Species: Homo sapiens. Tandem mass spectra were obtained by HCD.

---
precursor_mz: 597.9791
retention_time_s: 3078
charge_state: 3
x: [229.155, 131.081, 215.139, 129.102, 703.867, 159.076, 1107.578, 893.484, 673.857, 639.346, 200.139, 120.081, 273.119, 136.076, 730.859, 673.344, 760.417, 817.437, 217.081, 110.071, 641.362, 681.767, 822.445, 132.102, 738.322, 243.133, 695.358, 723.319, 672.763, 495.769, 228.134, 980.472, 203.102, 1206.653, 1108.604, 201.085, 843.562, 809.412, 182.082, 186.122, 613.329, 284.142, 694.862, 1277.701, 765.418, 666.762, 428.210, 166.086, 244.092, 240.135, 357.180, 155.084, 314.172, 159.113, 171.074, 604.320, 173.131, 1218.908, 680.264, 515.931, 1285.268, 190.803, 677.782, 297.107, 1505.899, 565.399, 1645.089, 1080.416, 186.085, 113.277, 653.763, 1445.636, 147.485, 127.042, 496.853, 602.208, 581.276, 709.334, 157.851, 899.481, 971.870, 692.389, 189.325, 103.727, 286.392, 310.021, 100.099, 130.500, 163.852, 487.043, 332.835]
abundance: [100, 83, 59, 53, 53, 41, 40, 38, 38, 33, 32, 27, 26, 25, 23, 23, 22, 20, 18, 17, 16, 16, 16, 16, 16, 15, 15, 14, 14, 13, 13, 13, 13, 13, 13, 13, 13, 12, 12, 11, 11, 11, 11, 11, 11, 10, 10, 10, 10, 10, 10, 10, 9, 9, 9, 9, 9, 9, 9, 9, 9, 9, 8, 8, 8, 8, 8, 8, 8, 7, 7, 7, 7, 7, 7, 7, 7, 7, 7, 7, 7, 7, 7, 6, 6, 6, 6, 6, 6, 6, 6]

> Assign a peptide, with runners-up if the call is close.
SANIEAVDVAKRLQDY 0.99

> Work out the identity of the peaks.
a2 = 131.081, immonium Y = 136.076, b2 = 159.076, y1 = 182.082, b3 = 273.119, y2 = 297.107, int. IEA = 314.172, int. ANIE = 428.210, y11^2 = 639.346, y12-18^2 = 694.862, y12-17^2 = 695.358, y12^2 = 703.867, y13^2 = 760.417, y14^2 = 817.437, y6 = 822.445, y7 = 893.484, y9 = 1107.578, y10 = 1206.653, y11 = 1277.701

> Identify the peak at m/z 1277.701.
It is y11 at m/z 1277.701: the last 11 residues (AVDVAKRLQDY), charge 1+.

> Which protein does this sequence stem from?
Glycine dehydrogenase (decarboxylating), mitochondrial (GLDC, P23378), residues 873 to 888.